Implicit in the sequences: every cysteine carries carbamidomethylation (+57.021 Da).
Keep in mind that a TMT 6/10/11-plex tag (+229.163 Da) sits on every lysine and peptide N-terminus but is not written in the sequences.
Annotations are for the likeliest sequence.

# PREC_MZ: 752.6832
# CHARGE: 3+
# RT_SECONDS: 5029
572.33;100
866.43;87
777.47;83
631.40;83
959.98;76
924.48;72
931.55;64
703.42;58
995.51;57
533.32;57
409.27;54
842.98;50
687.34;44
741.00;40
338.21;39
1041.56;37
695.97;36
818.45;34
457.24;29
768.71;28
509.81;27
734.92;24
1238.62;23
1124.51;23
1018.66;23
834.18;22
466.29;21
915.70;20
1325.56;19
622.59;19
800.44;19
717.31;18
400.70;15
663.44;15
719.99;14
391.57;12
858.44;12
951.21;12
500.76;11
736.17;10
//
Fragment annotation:
- y2, 338.21
- y3, 409.27
- y4, 572.33
- y5, 703.42
- y6, 866.43
- y7, 995.51
- y8, 1124.51
- y9, 1238.62
- y10, 1325.56
- y10^2, 663.44
- y11^2, 719.99
- b3, 533.32
- b5, 717.31
- b6, 818.45
- b7, 931.55
- b7^2, 466.29
- b8, 1018.66
- b8^2, 509.81
- b10^2, 631.40
- b11^2, 695.97
- b12^2, 777.47
- b13^2, 842.98
- b14^2, 924.48
- b15^2, 959.98
- b16^2, 1041.56
- b6-18, 800.44
- b8-18^2, 500.76
- b10-18^2, 622.59
- b13-18^2, 834.18
- b14-18^2, 915.70
- b15-18^2, 951.21
Top candidate: SSEPSTLSNEEYMYAYR - 99%
Mods: only the fixed ones
Calculated mass: 2255.0255 Da
Precursor error: +1.0 ppm
Intensity explained: 86%
Bond coverage: 13 of 16
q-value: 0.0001
Protein match: DNA-binding protein RFX5 (RFX5, P48382)
Species: Homo sapiens
Measured neutral mass: 2255.028 Da

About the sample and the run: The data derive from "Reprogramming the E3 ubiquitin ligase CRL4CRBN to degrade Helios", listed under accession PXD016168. Sampled organism(s): Homo sapiens. The sample: run type: fraction series; strain: Jurkat; material: cells; health: T-cell acute lymphoblastic leukemia cell line; time: 4 hours; tmt channels: vehicle (DMSO) x3, ALV1 1 µM, ALV2 1 µM; fraction: 10. enzyme=trypsin. Peptides were fragmented with CID and the spectra were recorded on Orbitrap Fusion Lumos. Fragment tolerance: 0.5 m/z.